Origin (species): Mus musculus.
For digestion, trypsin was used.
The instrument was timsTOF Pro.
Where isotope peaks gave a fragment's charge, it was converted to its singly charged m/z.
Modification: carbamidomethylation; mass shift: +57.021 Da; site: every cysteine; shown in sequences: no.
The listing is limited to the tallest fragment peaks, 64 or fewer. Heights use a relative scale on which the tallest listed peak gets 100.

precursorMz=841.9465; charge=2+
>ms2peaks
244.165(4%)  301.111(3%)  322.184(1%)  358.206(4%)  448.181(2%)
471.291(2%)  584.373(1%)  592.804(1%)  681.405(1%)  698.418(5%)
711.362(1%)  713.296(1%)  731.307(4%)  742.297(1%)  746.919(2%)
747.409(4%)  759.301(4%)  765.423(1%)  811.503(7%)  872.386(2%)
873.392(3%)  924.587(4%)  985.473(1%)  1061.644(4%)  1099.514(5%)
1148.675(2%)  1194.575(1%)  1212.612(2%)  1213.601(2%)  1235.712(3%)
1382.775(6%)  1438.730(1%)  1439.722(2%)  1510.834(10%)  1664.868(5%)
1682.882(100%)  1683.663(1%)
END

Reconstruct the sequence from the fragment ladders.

Neutral precursor mass: 1681.878 Da, from m/z 841.9465 at charge 2+.

y ladder as read from the C-terminus, with water plus a proton (19.018) as the base:
y2 244.165: +225.147 = possibly K + P (order not shown)
y3 358.206: +114.041 = N
y4 471.291: +113.085 = L/I
y5 584.373: +113.082 = L/I
y6 698.418: +114.045 = N
y7 811.503: +113.085 = L/I
y8 924.587: +113.084 = L/I
y9 1061.644: +137.057 = H
y10 1148.675: +87.031 = S
y11 1235.712: +87.037 = S
y12 1382.775: +147.063 = F
y13 1510.834: +128.059 = Q
From the end of the y ladder to the whole peptide (MH+): 172.05 = possibly D + G (order not shown)

Beginning at a proton (1.007), read the b ions from the N-terminus:
b? 301.111: +300.104 = possibly H + Y, or N + W (order not shown)
b? 448.181: +147.070 = F
b? 759.301: +311.120 = a gap, left open
b? 872.386: +113.085 = L/I
b? 985.473: +113.087 = L/I
b? 1099.514: +114.041 = N
b? 1439.722: +340.208 = a gap, left open
From: last b ion; to: whole peptide (MH+ - H2O); difference: 225.15 = possibly K + P (order not shown)

Combined: [gap 172.05]QFSSHLLNLLN[gap 225.147]. These steps give only the mass of each gap. Each L may be isoleucine.

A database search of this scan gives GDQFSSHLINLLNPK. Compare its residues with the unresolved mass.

172.05 = GD (calculated 172.048)
225.147 = PK (calculated 225.148)
The peptide's calculated mass is 1681.879 Da.

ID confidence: very strong
Explained peaks: 244.165 y2, 301.111 b3, 358.206 y3, 448.181 b4, 471.291 y4, 584.373 y5, 698.418 y6, 711.362 b13-H2O++, 731.307 a7, 746.919 y13-H2O++, 747.409 y13-NH3++, 759.301 b7, 811.503 y7, 872.386 b8, 924.587 y8, 985.473 b9, 1061.644 y9, 1099.514 b10, 1148.675 y10, 1194.575 b11-H2O, 1235.712 y11, 1382.775 y12, 1439.722 b13, 1510.834 y13, 1682.882 prec